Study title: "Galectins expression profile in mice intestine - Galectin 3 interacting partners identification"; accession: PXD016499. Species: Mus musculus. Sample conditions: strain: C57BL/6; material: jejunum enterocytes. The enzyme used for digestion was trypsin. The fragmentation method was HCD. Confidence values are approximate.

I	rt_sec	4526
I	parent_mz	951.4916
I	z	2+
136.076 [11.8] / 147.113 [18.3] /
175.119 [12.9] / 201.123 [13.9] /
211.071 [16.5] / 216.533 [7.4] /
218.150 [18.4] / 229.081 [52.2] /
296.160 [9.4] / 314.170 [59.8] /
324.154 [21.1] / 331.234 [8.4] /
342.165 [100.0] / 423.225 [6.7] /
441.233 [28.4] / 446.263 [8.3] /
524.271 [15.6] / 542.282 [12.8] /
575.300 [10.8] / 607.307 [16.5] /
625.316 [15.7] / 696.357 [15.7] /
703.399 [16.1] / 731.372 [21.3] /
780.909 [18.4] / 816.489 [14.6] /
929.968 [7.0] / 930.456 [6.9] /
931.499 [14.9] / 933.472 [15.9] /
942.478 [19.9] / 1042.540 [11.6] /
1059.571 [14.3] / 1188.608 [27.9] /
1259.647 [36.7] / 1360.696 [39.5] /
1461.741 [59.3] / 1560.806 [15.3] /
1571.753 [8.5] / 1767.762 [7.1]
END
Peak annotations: 147.113 = y1+, 201.123 = y2-NH3+, 211.071 = b2-H2O+, 218.150 = y2+, 229.081 = b2+, 314.170 = a3+, 324.154 = b3-H2O+, 331.234 = y3+, 342.165 = b3+, 423.225 = b4-H2O+, 441.233 = b4+, 446.263 = y4+, 524.271 = b5-H2O+, 542.282 = b5+, 575.300 = y5+, 625.316 = b6-H2O+, 696.357 = b7-H2O+, 703.399 = y6+, 731.372 = y13++, 780.909 = y14++, 816.489 = y7+, 942.478 = precursor-H2O++, 1042.540 = y9-NH3+, 1059.571 = y9+, 1188.608 = y10+, 1259.647 = y11+, 1360.696 = y12+, 1461.741 = y13+, 1560.806 = y14+, 1571.753 = b14+
Proposed sequence: (ac)-EGIVTTAEQDIKEDIAK (probable)
Modified residues: acetylation on the N-terminus
Formula: C81H136N20O32
Calculated mass: 1900.9630 Da
Share of listed intensity explained: 87%
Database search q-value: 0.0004
Protein match: Heat shock protein 75 kDa, mitochondrial (Trap1, Q9CQN1)
Organism: Mus musculus
Measured neutral mass: 1900.969 Da
Stretches of unproven order: E1-G2, Q9-D10